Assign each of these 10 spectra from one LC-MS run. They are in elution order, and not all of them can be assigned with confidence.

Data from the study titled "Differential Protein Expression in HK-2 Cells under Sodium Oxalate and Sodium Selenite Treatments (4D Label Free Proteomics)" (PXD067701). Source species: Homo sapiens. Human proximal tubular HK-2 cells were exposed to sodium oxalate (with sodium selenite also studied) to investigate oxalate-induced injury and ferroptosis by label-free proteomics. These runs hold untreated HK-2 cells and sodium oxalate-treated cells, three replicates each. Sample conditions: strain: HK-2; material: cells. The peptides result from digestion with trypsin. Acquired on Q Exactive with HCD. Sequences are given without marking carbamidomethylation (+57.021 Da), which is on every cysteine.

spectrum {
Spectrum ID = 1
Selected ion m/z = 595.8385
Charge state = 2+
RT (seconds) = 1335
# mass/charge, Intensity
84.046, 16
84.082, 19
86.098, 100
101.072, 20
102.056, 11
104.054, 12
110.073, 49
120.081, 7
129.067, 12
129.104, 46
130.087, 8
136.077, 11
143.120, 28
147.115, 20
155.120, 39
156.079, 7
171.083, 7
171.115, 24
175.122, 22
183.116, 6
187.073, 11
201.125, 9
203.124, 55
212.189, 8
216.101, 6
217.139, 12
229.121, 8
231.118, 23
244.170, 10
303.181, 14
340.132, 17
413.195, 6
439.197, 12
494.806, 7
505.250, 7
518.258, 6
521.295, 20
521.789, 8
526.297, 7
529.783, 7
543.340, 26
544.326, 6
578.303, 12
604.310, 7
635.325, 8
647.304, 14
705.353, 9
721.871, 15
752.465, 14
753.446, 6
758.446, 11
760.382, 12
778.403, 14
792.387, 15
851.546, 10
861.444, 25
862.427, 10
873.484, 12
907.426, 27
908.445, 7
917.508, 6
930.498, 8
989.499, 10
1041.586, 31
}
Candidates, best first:
1. DSHVLIELHK | 0.70
Interpreted peaks: imm(E-H2O) = 84.046; imm(K-NH3) = 84.082; imm(L/I) = 86.098; imm(E) = 102.056; imm(H) = 110.073; y1-H2O = 129.104; y1-NH3 = 130.087; y1 = 147.115; b3 = 340.132; b4 = 439.197; y8^2 = 494.806; y4 = 526.297; y6 = 752.465; y7 = 851.546

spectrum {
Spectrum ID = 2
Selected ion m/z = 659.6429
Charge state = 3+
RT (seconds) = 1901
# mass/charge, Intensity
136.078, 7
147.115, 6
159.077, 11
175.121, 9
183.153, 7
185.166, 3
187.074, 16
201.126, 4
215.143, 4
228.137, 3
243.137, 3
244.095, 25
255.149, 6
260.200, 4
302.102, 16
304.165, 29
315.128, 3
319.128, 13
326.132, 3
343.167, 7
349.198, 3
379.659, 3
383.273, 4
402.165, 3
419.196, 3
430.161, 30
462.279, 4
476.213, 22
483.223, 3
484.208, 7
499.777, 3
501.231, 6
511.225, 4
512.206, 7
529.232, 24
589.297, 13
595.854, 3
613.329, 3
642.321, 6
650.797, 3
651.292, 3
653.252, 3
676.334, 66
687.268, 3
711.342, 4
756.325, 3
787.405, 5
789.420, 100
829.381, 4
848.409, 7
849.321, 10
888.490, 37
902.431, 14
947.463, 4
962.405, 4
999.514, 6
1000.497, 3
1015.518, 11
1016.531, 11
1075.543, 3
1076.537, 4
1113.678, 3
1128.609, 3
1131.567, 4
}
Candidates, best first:
1. PLCCSCALLDSSHSELK | 0.90
Interpreted peaks: y1 = 147.115; a2 = 183.153; y2 = 260.200; y5 = 613.329; y7 = 787.405; b7 = 849.321; y8 = 902.431; b8 = 962.405; y9 = 1015.518; y10 = 1128.609

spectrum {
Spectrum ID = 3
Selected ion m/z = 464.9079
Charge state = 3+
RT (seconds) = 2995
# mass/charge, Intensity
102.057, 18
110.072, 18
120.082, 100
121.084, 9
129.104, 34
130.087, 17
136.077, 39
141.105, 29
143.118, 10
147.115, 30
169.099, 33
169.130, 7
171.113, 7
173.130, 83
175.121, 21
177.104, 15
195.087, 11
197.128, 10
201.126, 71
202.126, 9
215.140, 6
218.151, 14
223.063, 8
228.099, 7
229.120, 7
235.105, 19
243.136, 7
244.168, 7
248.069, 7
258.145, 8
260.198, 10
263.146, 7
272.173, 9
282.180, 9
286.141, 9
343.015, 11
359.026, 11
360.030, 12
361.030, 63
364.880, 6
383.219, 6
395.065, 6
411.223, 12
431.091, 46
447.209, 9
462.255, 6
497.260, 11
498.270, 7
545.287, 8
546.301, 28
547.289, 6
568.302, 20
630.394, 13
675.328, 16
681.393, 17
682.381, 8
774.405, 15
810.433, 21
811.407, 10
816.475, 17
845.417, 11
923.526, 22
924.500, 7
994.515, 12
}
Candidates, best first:
1. DGLVYAVEFSHR | 0.45
2. NWQGGILSGGFEK | 0.10
Interpreted peaks (first sequence): imm(E) = 102.057; imm(H) = 110.072; imm(F) = 120.082; imm(F) M+1 = 121.084; imm(Y) = 136.077; y1 = 175.121; a3 = 258.145; b3 = 286.141; y9-H2O^2 = 545.287; y5 = 675.328; y6 = 774.405; y7 = 845.417; b9 = 994.515

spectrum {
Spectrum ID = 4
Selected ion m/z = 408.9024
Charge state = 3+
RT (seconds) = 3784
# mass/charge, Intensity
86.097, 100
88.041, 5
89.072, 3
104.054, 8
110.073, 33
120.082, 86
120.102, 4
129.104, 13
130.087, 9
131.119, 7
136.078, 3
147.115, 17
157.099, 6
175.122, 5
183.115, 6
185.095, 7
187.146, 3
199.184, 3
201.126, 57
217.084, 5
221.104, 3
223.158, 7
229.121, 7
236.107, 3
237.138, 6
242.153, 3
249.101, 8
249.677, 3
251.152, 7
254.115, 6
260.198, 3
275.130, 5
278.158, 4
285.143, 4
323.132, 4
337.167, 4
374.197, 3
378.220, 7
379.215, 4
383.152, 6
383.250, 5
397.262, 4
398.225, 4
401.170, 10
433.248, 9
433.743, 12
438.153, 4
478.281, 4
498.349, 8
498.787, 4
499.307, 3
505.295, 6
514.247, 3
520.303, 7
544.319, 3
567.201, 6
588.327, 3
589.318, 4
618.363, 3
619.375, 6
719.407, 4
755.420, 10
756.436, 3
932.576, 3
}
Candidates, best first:
1. DLLQHINLMK | 0.65
Interpreted peaks: imm(L/I) = 86.097; a1 = 88.041; imm(M) = 104.054; imm(H) = 110.073; y1-H2O = 129.104; y1-NH3 = 130.087; y1 = 147.115; a2 = 201.126; int. HI-CO = 223.158; b2 = 229.121; int. LQ = 242.153; int. HI = 251.152; y2 = 278.158; y6^2 = 378.220; int. LQH = 379.215; y7-NH3^2 = 433.743; int. HINL = 478.281; y8^2 = 498.787; y4 = 505.295; b5-H2O = 589.318; y5 = 618.363; y6 = 755.420

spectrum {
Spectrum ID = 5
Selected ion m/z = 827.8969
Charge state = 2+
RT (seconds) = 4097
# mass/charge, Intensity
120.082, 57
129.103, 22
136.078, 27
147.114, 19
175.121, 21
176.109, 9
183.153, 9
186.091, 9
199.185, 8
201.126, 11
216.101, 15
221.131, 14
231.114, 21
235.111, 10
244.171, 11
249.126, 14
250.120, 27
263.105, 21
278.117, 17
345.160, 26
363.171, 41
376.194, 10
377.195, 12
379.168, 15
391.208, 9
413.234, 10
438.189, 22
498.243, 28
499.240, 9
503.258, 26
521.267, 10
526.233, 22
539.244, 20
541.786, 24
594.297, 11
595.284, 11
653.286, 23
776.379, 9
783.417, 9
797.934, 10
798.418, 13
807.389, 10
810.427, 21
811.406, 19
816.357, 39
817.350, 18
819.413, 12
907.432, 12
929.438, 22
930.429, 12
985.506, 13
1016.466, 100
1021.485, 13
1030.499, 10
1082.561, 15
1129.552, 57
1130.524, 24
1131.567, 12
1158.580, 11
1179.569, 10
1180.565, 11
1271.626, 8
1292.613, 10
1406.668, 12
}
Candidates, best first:
1. FTNYISLYNTCMK | 0.99
Interpreted peaks: imm(F) = 120.082; y1-H2O = 129.103; imm(Y) = 136.078; y1 = 147.114; int. IS = 201.126; int. TN = 216.101; a2 = 221.131; b2-H2O = 231.114; b2 = 249.126; int. NY-CO = 250.120; int. NY = 278.117; b3-H2O = 345.160; b3 = 363.171; int. TNY = 379.168; y3 = 438.189; a4 = 498.243; b4 = 526.233; y4 = 539.244; y5 = 653.286; y6 = 816.357; y7 = 929.438; y8 = 1016.466; y9 = 1129.552; y10 = 1292.613; y11 = 1406.668

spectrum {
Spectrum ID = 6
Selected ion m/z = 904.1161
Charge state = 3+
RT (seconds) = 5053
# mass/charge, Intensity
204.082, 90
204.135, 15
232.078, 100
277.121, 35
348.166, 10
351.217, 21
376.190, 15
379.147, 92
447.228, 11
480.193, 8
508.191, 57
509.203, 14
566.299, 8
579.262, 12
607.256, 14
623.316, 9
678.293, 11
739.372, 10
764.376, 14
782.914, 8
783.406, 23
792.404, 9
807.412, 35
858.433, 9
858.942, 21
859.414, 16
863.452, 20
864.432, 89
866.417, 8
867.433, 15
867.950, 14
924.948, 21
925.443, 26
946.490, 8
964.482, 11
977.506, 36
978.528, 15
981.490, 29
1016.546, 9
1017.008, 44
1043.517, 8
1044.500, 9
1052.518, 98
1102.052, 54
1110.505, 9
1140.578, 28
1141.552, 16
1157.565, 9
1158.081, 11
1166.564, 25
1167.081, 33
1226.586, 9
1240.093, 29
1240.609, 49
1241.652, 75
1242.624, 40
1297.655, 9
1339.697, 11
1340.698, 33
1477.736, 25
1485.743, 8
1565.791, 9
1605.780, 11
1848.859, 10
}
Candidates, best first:
1. VEFGGQAGLAAAGLRGRCQCHGHAAR as its M+3 isotope | 0.45
Interpreted peaks: b3 = 376.190; b9 = 859.414; y17^2 = 924.948; y17^2 M+1 = 925.443; y18^2 = 981.490; y23-NH3^2 = 1158.081; y23^2 = 1166.564; y24^2 = 1240.093; b14 = 1242.624; y17 = 1848.859

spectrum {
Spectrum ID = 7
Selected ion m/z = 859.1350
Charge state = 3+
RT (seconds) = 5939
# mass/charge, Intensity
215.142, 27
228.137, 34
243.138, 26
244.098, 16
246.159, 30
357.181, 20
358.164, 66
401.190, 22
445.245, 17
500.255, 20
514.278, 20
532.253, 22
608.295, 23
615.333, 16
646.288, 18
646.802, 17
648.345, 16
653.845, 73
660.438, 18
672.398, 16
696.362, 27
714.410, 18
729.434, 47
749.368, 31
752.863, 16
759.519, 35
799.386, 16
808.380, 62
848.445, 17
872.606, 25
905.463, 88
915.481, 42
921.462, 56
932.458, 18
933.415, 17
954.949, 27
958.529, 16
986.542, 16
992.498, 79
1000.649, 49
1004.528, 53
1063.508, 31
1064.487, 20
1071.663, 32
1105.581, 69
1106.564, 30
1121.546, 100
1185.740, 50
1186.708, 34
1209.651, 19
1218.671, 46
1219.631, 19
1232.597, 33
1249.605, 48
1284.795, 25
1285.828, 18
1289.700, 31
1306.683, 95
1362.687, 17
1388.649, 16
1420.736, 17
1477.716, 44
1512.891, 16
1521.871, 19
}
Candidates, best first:
1. LNEDDKPHNPMVNAGAIVVTSLIK | 0.90
Interpreted peaks: b2 = 228.137; b3 = 357.181; b6^2 = 358.164; b9^2 = 532.253; b11^2 = 646.288; y6 = 660.438; b13^2 = 752.863; b15-NH3^2 = 808.380; y8 = 872.606; y19-NH3^2 = 986.542; y10 = 1000.649; b9 = 1063.508; y11 = 1071.663; y12 = 1185.740; y13 = 1284.795; y15 = 1512.891

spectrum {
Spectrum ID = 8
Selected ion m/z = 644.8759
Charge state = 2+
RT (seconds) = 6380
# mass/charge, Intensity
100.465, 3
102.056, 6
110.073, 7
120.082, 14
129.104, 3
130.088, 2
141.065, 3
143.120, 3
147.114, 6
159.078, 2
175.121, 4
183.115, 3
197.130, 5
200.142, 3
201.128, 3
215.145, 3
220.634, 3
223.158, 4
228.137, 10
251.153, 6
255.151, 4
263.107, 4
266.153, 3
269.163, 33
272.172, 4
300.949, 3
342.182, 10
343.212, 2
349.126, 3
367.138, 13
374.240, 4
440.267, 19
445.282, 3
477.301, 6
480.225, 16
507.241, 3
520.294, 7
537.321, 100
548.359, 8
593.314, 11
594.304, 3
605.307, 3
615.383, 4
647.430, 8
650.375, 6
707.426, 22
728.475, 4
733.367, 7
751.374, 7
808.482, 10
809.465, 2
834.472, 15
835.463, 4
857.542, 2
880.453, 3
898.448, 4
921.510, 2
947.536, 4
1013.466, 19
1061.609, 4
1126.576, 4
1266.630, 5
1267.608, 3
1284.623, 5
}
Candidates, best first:
1. INNIFELAGLGK | 0.85
Interpreted peaks: imm(E) = 102.056; imm(F) = 120.082; y1-H2O = 129.104; y1-NH3 = 130.088; y1 = 147.114; a2 = 200.142; b2 = 228.137; b3 = 342.182; y4 = 374.240; y5 = 445.282; y8 = 834.472; y10 = 1061.609

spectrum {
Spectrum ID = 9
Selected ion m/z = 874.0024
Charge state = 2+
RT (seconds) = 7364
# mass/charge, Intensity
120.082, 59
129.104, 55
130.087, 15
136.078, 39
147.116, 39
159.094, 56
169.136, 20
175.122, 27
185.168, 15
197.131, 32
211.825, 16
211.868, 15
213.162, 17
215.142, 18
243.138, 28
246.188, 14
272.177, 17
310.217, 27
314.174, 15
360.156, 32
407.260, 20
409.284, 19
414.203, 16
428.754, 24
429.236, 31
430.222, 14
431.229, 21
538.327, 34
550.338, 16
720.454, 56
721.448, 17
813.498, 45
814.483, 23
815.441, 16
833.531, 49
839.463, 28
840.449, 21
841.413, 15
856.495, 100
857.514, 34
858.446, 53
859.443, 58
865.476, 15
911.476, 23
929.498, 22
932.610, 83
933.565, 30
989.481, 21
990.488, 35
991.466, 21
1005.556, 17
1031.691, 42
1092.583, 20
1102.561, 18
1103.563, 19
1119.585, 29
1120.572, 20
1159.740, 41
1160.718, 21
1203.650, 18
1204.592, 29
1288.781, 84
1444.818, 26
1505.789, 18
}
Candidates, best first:
1. SSQGVEQVVLGLYIVR | 0.99
Interpreted peaks: imm(Y) = 136.078; y1 = 175.122; b4 = 360.156; int. QGVE = 414.203; y4 = 550.338; y6 = 720.454; y7 = 833.531; prec-NH3^2 = 865.476; y8 = 932.610; y9 = 1031.691; y10 = 1159.740; y11 = 1288.781

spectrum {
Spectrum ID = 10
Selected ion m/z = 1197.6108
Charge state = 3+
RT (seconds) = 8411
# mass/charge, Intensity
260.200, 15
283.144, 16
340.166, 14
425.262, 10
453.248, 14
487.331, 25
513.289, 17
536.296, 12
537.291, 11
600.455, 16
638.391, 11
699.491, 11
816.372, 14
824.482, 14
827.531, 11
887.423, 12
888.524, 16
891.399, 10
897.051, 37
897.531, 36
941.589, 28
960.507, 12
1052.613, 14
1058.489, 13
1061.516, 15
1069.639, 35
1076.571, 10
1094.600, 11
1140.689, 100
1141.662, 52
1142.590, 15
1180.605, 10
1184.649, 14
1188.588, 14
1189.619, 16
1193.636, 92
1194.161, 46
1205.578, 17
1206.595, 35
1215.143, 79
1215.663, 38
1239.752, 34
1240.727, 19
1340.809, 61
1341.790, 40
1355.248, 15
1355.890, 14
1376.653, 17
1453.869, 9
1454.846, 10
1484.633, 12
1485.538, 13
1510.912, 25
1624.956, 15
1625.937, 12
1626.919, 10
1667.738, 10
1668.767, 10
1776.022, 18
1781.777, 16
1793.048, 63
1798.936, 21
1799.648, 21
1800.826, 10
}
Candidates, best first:
1. ISNPGMSEAGNFGGNSFMPANGLTVAQNQVLNLIK | 0.90
Interpreted peaks: y2 = 260.200; int. PAN = 283.144; int. PANG = 340.166; int. PANGL = 453.248; y4 = 487.331; y6 = 699.491; b8 = 816.372; y7 = 827.531; y17-NH3^2 = 888.524; y8 = 941.589; y9-NH3 = 1052.613; y9 = 1069.639; y10 = 1140.689; y23-H2O^2 = 1184.649; y23^2 = 1193.636; y11 = 1239.752; y12 = 1340.809; y13 = 1453.869; y14 = 1510.912; y15 = 1624.956; b17 = 1667.738; y17-NH3 = 1776.022; y17 = 1793.048